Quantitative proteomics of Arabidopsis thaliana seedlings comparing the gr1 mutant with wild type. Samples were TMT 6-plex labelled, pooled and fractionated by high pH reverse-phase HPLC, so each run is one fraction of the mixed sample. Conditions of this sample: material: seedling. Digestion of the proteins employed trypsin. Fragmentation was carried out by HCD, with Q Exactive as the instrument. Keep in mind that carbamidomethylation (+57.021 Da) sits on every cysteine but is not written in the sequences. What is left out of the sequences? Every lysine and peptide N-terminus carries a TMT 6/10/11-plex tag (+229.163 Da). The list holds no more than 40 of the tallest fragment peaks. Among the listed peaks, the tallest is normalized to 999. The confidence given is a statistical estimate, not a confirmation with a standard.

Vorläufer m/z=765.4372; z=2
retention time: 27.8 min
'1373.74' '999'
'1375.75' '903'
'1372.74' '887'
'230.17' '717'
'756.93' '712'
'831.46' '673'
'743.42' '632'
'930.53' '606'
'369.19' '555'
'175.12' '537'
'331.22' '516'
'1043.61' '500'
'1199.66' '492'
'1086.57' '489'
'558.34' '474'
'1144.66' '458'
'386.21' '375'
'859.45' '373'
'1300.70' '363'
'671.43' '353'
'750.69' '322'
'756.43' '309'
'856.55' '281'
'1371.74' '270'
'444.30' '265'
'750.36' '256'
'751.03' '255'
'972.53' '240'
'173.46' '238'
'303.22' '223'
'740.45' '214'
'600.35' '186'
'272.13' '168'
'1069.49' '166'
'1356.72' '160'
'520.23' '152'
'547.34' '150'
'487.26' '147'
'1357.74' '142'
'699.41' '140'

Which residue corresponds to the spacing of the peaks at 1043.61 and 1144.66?
A difference of 101.05 is observed; it matches threonine (T), residue mass 101.05.

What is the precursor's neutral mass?
With 1.00728 as the proton mass, (m/z − 1.00728) × 2 = 1528.860 Da.

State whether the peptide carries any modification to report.
Nope.

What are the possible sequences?
TLNLCVLTPNR 99%

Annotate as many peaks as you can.
y1 175.12, tag ion 230.17, y2-NH3 272.13, a1 303.22, b1 331.22, y3-NH3 369.19, y3 386.21, b2 444.30, y4 487.26, b3 558.34, y5 600.35, b4 671.43, y6 699.41, precursor-H2O++ 756.43, precursor-NH3++ 756.93, b5 831.46, y7 859.45, b6 930.53, y8 972.53, b7 1043.61, y9 1086.57, b8 1144.66, y10 1199.66

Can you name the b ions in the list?
b1, b2, b3, b4, b5, b6, b7 and b8.

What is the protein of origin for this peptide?
ATP synthase epsilon chain, chloroplastic (atpE, P09468), residues 2 to 12.

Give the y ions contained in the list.
y1, y3, y4, y5, y6, y7, y8, y9 and y10.

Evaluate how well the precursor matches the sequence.
The calculated m/z equals 765.4372; accordingly, the error equals 0.0 ppm.